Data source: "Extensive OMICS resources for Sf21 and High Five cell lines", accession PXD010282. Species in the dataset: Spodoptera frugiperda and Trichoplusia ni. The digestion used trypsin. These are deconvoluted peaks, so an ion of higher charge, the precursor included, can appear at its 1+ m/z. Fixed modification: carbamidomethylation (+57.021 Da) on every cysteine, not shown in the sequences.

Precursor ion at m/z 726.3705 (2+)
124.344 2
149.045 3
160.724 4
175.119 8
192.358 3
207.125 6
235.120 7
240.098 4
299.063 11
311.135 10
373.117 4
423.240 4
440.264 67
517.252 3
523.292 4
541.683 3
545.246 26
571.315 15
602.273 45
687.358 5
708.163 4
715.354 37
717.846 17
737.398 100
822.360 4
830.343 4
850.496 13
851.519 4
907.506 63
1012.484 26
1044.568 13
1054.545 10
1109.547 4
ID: [-17.0265]-QQAPHGLPAEPPAR (confidence 99%)
Elemental formula: C64H98N20O19; Theoretical neutral mass: 1450.7317 Da; Precursor error: -3.6 ppm; Intensity explained: 86%; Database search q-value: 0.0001; Order not fixed by the main ion series: Q1-Q2, P8-E10, P12-A13
Peak annotations: y1 at 175.12, y4 at 440.26, y7 at 737.40, y8 at 850.50, y9 at 907.51, y10 at 1044.57, y11^2 at 571.32, b2 at 240.10, b3 at 311.14, b5 at 545.25, b6 at 602.27, b7 at 715.35, b10 at 1012.48, b11 at 1109.55, y4-NH3 at 423.24, a5 at 517.25, a7 at 687.36, int(PH-CO) at 207.13, int(PH) at 235.12